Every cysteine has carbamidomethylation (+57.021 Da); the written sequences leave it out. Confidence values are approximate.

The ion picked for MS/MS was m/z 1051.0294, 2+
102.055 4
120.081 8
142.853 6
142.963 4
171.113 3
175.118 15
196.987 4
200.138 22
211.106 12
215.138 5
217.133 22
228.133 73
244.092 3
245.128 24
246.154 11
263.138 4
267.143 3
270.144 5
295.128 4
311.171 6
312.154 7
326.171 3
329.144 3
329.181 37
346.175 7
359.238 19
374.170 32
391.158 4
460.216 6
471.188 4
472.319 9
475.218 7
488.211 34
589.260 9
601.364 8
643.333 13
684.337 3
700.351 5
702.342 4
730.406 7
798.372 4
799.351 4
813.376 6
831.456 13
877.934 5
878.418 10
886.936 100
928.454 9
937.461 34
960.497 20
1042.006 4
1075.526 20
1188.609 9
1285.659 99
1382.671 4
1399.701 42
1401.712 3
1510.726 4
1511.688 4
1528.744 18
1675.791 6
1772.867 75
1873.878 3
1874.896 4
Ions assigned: 102.055 = Imm-E | 120.081 = Imm-F | 175.118 = y1 | 200.138 = a2 | 211.106 = b2-NH3 | 215.138 = internal-LT | 217.133 = internal-PF-CO | 228.133 = b2 | 244.092 = internal-EN | 245.128 = internal-PF | 246.154 = y2 | 311.171 = b3-H2O | 312.154 = b3-NH3 | 326.171 = internal-PLD | 329.181 = b3 | 346.175 = internal-TPF | 359.238 = y3 | 374.170 = internal-PFE | 391.158 = internal-FEN | 472.319 = y4 | 475.218 = internal-TPFE | 488.211 = internal-PFEN | 601.364 = y5 | 643.333 = y11++ | 684.337 = b6-H2O | 700.351 = y12++ | 702.342 = b6 | 730.406 = y6 | 798.372 = b7-H2O | 831.456 = y7 | 877.934 = y15-H2O++ | 878.418 = y15-NH3++ | 886.936 = y15++ | 928.454 = y16-H2O++ | 937.461 = y16++ | 960.497 = y8 | 1075.526 = y9 | 1188.609 = y10 | 1285.659 = y11 | 1382.671 = y12-NH3 | 1399.701 = y12 | 1510.726 = y13-H2O | 1528.744 = y13 | 1772.867 = y15
Putative peptide: NLTPFENPLDETEEILAR 99%
Modifications: none
Chemical formula: C92H145N23O33
Monoisotopic mass: 2100.0375 Da
Explained intensity: 91%
Bonds covered: 15 of 17
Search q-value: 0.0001
Residues the ladder does not order: N1-L2, P4-F5

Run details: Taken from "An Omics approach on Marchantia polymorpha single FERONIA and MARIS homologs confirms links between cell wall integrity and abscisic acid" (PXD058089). Sample origin: Marchantia polymorpha. Recorded for this sample: run type: fraction series; material: thallus with rhizoids; pooled conditions: Tak-1, Tak-2, Mpfer-1, Mpmri-1; extract: strong cation exchange fractionation; fraction: SCX fraction 5. The digestion used trypsin. Run on Q Exactive Plus, fragmented with HCD.